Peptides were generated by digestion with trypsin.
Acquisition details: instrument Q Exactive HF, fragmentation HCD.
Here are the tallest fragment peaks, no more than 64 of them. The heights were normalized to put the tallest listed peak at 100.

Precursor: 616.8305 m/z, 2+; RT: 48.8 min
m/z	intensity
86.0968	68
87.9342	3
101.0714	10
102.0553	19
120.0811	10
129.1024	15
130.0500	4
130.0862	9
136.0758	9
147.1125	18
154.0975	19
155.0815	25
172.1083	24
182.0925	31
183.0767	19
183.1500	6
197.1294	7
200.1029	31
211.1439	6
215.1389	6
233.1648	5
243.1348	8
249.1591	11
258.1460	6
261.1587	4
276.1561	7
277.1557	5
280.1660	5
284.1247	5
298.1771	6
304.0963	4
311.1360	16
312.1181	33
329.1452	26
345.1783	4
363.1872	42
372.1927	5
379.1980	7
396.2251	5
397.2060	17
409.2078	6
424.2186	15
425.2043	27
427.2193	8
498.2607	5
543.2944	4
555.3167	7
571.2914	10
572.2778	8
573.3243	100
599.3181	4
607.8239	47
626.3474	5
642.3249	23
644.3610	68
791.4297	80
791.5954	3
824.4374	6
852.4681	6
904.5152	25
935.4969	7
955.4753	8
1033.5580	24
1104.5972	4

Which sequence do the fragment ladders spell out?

Precursor at m/z 616.8305 and 2+, hence neutral mass 1231.646 Da.

y series | from C-terminus | start H2O + H+ (19.018):
y1 147.1125: +128.0947 = K
y2 276.1561: +129.0436 = E
y3 363.1872: +87.0311 = S
y5 573.3243: +210.1371 = possibly L/I + P
y6 644.3610: +71.0367 = A
y7 791.4297: +147.0687 = F
y8 904.5152: +113.0855 = L/I
y9 1033.5580: +129.0428 = E
y10 1104.5972: +71.0392 = A
Delta (MH+ - last y): 128.06 = Q

b series, N-terminal end first, starting from the mass of a proton (1.007):
b2 200.1029: +199.0956 = possibly A + Q
b3 329.1452: +129.0423 = E

From these steps alone: QAELFA<gap 210.1371>SEK. L stands for leucine or isoleucine, which have the same mass.

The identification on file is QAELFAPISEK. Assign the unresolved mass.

210.1371 = PI (calculated 210.137)
The whole peptide comes to 1231.645 Da, against 1231.646 measured.

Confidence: confident
Fragment matches: [(86.0968, "imm. L/I"), (101.0714, "a1"), (102.0553, "imm. E"), (120.0811, "imm. F"), (129.1024, "y1-H2O"), (130.0862, "y1-NH3"), (147.1125, "y1"), (172.1083, "a2"), (182.0925, "b2-H2O"), (183.0767, "b2-NH3"), (183.1500, "PI-CO internal"), (200.1029, "b2"), (211.1439, "PI internal"), (215.1389, "EL-CO internal"), (233.1648, "LF-CO internal"), (243.1348, "EL internal"), (258.1460, "y2-H2O"), (261.1587, "LF internal"), (276.1561, "y2"), (280.1660, "PIS-H2O internal"), (298.1771, "PIS internal"), (311.1360, "b3-H2O"), (312.1181, "b3-NH3"), (329.1452, "b3"), (345.1783, "y3-H2O"), (363.1872, "y3"), (424.2186, "b4-H2O"), (425.2043, "b4-NH3"), (427.2193, "PISE internal"), (555.3167, "y5-H2O"), (571.2914, "b5-H2O"), (573.3243, "y5"), (607.8239, "precursor-H2O²⁺"), (626.3474, "y6-H2O"), (642.3249, "b6-H2O"), (644.3610, "y6"), (791.4297, "y7"), (852.4681, "b8-H2O"), (904.5152, "y8"), (1033.5580, "y9"), (1104.5972, "y10")]